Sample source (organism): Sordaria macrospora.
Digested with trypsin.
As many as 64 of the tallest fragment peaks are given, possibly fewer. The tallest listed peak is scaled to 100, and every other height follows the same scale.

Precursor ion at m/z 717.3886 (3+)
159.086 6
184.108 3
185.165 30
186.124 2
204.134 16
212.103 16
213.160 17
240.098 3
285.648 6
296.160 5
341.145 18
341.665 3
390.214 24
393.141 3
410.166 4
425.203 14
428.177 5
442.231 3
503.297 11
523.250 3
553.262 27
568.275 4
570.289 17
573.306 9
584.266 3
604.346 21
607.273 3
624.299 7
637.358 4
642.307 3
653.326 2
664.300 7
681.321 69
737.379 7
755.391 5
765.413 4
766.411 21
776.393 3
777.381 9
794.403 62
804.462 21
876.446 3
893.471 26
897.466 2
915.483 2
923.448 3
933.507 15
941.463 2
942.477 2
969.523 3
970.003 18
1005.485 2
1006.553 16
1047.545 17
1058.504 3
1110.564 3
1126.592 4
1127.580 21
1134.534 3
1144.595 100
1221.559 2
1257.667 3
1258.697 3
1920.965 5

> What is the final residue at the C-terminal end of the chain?
Lysine (K)

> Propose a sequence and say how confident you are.
VLPPTEQQLPNESLTLWGK (almost certain, 99%)

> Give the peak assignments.
184.11 = internal-PN-CO, 185.17 = a2+, 186.12 = y2-H2O+, 204.13 = y2+, 212.10 = internal-PN, 213.16 = b2+, 296.16 = internal-PPT, 341.15 = internal-PNE, 390.21 = y3+, 425.20 = internal-PPTE, 428.18 = internal-PNES, 503.30 = y4+, 553.26 = internal-PPTEQ, 584.27 = internal-PTEQQ, 604.35 = y5+, 637.36 = b6+, 642.31 = internal-PNESLT, 681.32 = internal-PPTEQQ, 765.41 = b7+, 804.46 = y7+, 876.45 = b8-NH3+, 893.47 = b8+, 933.51 = y8+, 1006.55 = b9+, 1047.55 = y9+, 1126.59 = y10-H2O+, 1127.58 = y10-NH3+, 1144.60 = y10+, 1920.97 = y17-NH3+

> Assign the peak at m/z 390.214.
m/z 390.214 = y3+; the last 3 residues (WGK), charge 1+.

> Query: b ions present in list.
b2, b6, b7, b8 and b9.

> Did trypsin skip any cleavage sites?
No site was missed.